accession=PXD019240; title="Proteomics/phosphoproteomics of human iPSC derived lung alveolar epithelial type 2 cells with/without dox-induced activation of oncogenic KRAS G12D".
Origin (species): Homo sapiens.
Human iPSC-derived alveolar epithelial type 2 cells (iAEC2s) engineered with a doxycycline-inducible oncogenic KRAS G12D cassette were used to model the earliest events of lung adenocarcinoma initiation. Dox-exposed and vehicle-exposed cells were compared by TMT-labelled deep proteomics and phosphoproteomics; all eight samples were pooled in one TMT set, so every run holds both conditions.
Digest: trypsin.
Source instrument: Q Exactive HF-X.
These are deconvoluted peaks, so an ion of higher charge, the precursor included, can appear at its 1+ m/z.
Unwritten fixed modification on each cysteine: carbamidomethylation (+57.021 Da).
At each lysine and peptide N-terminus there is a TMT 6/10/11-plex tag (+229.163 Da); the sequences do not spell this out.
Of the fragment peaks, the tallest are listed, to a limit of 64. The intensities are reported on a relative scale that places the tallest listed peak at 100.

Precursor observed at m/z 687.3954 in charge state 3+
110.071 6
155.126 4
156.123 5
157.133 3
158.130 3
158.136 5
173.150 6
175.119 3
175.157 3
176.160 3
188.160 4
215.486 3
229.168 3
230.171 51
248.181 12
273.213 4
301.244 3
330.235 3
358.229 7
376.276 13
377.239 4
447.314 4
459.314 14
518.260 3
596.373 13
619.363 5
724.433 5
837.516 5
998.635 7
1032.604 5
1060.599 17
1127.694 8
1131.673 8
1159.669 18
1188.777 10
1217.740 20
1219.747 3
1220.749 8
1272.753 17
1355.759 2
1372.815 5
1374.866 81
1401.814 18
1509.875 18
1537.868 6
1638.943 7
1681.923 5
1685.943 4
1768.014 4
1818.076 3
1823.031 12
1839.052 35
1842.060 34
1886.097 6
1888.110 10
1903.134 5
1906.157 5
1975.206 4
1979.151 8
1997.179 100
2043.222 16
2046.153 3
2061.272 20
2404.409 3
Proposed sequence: QCANKVLQHM[Oxidation]K
Posterior probability: 0.90
Other possibilities: none found
Formula: C80[13C]12H157N22[15N]3O23S2 | Bond coverage: 7 of 10 | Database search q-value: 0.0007 | Protein's organism: Homo sapiens | Observed mass: 2059.164 Da | Residues the ladder does not order: A3-K5, Q8-H9
Annotated peaks:
* 110.071 = imm. H
* 230.171 = whole tag
* 330.235 = a1
* 358.229 = b1
* 376.276 = y1
* 459.314 = y2-CH4SO
* 518.260 = b2
* 596.373 = y3-CH4SO
* 724.433 = y4-CH4SO
* 837.516 = y5-CH4SO
* 1032.604 = a5
* 1060.599 = b5
* 1131.673 = a6
* 1159.669 = b6
* 1272.753 = b7
* 1509.875 = a9
* 1537.868 = b9